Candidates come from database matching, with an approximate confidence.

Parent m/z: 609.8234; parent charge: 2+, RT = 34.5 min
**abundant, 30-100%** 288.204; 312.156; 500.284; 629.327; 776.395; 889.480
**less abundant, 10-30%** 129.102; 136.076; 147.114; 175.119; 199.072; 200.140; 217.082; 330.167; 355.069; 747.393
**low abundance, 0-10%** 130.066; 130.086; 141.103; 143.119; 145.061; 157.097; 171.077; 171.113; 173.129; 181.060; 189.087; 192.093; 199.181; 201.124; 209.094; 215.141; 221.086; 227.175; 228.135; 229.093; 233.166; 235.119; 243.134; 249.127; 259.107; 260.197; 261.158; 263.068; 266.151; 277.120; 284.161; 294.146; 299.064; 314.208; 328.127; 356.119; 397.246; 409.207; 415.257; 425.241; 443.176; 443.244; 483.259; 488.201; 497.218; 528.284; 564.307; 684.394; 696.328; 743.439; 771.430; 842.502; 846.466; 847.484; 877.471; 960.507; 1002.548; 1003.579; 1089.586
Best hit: ESLLFEPDLR (firm, 99%)
PTMs: none
Elemental formula: C55H87N13O18
Theoretical neutral mass: 1217.6292 Da
Bonds covered: 7 of 9
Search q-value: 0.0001
Observed mass: 1217.632 Da
Fragment annotation:
- 173.129: int SL-CO
- 175.119: y1
- 189.087: a2
- 199.072: b2-H2O
- 199.181: int LL-CO
- 201.124: int SL
- 217.082: b2
- 227.175: int LL
- 233.166: int LF-CO
- 259.107: int FE-H2O
- 261.158: int LF
- 277.120: int FE
- 288.204: y2
- 312.156: b3-H2O
- 314.208: int SLL
- 330.167: b3
- 425.241: b4-H2O
- 483.259: y4-NH3
- 500.284: y4
- 629.327: y5
- 776.395: y6
- 889.480: y7

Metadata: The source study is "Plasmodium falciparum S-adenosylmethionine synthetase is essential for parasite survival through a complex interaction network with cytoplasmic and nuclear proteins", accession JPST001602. The sample: organism: Plasmodium falciparum; strain: NF54; extract: streptavidin pull-down of biotinylated proteins; method: nanoLC-MS/MS Orbitrap Exploris 480 DDA positive mode. Cleavage enzyme: trypsin. MS2 fragmentation method: HCD.